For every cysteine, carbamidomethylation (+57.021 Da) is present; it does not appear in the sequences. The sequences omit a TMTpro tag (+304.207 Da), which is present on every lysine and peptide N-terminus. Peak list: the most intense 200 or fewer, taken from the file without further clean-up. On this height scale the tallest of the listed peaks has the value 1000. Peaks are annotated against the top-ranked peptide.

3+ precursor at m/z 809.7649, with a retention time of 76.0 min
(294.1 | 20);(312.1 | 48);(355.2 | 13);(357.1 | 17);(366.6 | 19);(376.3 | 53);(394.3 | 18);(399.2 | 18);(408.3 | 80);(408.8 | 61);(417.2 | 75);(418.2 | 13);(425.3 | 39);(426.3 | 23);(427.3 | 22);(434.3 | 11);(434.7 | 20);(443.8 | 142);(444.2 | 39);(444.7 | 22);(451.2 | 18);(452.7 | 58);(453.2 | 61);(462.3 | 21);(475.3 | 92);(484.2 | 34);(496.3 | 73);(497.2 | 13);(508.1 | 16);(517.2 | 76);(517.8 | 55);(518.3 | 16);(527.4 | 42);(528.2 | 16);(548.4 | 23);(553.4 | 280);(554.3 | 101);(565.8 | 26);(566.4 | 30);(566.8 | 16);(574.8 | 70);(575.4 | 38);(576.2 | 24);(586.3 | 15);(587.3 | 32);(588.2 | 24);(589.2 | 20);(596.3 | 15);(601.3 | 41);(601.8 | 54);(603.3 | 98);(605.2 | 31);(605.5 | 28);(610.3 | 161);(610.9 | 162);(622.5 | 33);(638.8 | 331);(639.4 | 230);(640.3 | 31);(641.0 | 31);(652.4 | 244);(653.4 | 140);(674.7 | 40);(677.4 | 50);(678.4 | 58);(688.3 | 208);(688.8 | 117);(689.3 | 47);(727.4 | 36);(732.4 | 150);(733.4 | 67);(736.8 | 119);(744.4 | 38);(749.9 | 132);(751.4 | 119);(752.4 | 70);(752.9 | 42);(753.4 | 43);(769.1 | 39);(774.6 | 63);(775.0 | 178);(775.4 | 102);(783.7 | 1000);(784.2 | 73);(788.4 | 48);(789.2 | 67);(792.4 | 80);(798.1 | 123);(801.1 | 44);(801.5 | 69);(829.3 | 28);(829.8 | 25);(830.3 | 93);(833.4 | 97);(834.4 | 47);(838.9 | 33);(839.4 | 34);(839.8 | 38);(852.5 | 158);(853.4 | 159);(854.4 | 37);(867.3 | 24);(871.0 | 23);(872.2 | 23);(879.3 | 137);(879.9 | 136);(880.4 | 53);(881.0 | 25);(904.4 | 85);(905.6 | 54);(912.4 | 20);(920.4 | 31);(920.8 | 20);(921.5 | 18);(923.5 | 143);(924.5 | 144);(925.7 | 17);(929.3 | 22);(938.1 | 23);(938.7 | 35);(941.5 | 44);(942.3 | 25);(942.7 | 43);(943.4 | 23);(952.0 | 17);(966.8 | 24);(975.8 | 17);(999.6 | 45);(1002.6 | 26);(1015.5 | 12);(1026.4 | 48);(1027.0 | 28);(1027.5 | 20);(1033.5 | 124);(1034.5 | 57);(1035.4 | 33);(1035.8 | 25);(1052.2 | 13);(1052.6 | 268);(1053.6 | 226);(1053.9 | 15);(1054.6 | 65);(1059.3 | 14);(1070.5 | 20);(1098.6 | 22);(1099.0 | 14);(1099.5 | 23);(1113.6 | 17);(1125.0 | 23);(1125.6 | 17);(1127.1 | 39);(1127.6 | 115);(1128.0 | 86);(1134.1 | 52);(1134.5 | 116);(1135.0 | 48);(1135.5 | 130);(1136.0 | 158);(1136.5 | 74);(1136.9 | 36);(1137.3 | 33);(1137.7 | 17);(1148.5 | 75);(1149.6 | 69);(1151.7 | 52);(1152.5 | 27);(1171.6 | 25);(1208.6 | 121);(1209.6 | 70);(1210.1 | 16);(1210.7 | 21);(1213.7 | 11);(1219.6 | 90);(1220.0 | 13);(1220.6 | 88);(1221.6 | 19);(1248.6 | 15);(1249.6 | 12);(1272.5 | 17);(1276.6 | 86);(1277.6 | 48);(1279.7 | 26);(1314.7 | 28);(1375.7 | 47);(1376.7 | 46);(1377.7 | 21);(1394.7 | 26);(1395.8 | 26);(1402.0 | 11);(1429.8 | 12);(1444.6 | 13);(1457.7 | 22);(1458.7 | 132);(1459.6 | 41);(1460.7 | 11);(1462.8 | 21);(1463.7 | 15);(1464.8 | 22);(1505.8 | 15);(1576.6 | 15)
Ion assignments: 312.1 -> y2, 425.3 -> y3, 496.3 -> y4, 553.4 -> y5, 652.4 -> y6, 751.4 -> y7, 852.5 -> y8, 923.5 -> y9, 1052.6 -> y10, 1151.7 -> y11, 1208.6 -> y12, 1279.7 -> y13, 1394.7 -> y14, 798.1 -> y16^2, 376.3 -> b1, 475.3 -> b2, 603.3 -> b3, 732.4 -> b4, 833.4 -> b5, 904.4 -> b6, 1033.5 -> b7, 1148.5 -> b8, 1219.6 -> b9, 610.3 -> b9^2, 1276.6 -> b10, 638.8 -> b10^2, 1375.7 -> b11, 688.3 -> b11^2, 1127.6 -> b20^2, 879.3 -> b15-H2O^2, 575.4 -> a3, 497.2 -> y4 iso1, 554.3 -> y5 iso1, 752.4 -> y7 iso1, 1053.6 -> y10 iso1, 1152.5 -> y11 iso1, 1209.6 -> y12 iso1, 1277.6 -> b10 iso1, 1395.8 -> y14 iso1
Putative IDs:
1. AVQETAEDAGVEATVVGALHR	secure, 99%
Modifications: only the fixed ones; Molecular formula: C97[13C]7H172N28[15N]2O36; Calculated mass: 2426.2726 Da; Precursor mass error: +0.1 ppm; Bond coverage: 20 of 20; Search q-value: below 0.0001; Observed mass: 2426.273 Da; Order not shown by the fragments: none

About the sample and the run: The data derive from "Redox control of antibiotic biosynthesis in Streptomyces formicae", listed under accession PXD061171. The specimen is from Streptomyces formicae. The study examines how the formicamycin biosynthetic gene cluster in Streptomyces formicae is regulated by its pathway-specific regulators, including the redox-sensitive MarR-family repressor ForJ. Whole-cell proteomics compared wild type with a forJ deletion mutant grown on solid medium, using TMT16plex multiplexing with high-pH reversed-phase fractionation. The sample: material: whole-cell biomass; medium: SFM agar; time: 5 days growth. The sample was digested using trypsin. Instrument = Orbitrap Eclipse; fragmentation = CID. Fragments were measured at unit resolution, so match them within 0.5 m/z.